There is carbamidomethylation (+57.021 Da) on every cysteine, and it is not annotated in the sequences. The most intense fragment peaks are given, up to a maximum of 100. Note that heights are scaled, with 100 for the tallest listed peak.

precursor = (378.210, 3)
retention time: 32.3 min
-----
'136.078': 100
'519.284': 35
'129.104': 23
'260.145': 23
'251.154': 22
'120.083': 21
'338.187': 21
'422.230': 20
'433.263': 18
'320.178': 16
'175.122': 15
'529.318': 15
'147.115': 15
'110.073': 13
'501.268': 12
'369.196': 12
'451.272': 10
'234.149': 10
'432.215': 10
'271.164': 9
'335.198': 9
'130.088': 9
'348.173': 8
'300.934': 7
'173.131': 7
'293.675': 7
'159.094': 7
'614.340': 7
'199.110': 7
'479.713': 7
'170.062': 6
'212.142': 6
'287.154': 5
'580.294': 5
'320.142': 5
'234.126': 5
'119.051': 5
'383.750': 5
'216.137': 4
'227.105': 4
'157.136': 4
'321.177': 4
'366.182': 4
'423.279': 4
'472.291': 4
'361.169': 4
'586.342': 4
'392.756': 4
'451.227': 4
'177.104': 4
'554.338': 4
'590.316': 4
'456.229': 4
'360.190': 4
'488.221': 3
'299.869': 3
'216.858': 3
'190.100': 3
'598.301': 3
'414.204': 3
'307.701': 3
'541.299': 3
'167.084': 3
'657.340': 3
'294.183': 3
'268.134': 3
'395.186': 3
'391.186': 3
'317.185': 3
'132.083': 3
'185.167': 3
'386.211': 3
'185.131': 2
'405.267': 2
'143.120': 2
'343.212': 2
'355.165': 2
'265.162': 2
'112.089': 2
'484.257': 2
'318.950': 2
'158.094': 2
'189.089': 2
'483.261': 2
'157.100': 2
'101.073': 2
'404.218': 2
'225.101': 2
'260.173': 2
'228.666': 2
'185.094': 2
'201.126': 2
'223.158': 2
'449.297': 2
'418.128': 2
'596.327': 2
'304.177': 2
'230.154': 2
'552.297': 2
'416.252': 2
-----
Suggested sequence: LHSLYPSTSK
Estimated confidence: 0.99
Modified residues: none; Molecular formula: C51H81N13O16; Theoretical neutral mass: 1131.5924 Da; Intensity explained: 58%; Bond coverage: 8 of 9; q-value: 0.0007; Source protein: Probable potassium transport system protein Kup (kup, A0AAW9JWQ3); Precursor neutral mass: 1131.608 Da
Ion assignments: 110.073 is immonium H; 129.104 is y1-H2O; 130.088 is y1-NH3; 136.078 is immonium Y; 147.115 is y1; 157.100 is int. PS-CO; 159.094 is y3-H2O 2+; 167.084 is int. PS-H2O; 173.131 is int. SL-CO; 185.094 is int. PS; 189.089 is int. ST; 201.126 is int. SL; 216.137 is y2-H2O; 223.158 is a2; 225.101 is int. HS; 234.149 is y2; 251.154 is b2; 260.145 is y5 2+; 317.185 is y3-H2O; 320.178 is b3-H2O; 335.198 is y3; 338.187 is b3; 404.218 is y4-H2O; 422.230 is y4; 423.279 is a4; 433.263 is b4-H2O; 451.272 is b4; 501.268 is y5-H2O; 519.284 is y5; 586.342 is a5; 596.327 is b5-H2O; 614.340 is b5

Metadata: Experimental condition: material: bacterial cells; medium: meat simulation medium; time: exponential growth phase. Digest: trypsin. These are HCD spectra acquired on Q Exactive HF-X.